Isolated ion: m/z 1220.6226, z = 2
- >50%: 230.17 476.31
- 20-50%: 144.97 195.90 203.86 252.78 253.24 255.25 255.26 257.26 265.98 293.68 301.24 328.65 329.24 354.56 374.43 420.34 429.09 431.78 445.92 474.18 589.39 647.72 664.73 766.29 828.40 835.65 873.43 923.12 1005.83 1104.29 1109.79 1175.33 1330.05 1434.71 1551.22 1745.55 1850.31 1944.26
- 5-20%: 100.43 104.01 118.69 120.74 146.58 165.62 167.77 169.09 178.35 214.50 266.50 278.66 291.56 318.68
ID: (tmt)-VFIWTC(cam)DDPAGNTWTAK(tmt) (high, 90%)
PTMs: a TMT 6/10/11-plex tag on the N-terminus, carbamidomethylation on C6 and a TMT 6/10/11-plex tag on K17
Chemical formula: C106[13C]8H168N24[15N]2O31S
Mass error: +0.3 ppm
Bonds covered: 4 of 16
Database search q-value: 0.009
Observed mass: 2439.231 Da
Residues the ladder does not order: W4-A10, G11-K17
Annotation: 230.17 tag ion; 301.24 a1; 329.24 b1; 476.31 b2; 589.39 b3; 1434.71 b10

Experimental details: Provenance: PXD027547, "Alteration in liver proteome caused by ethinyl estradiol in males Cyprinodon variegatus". The sample originates from Cyprinodon variegatus. Enzyme: trypsin. Note that the instrument was LTQ Orbitrap Elite.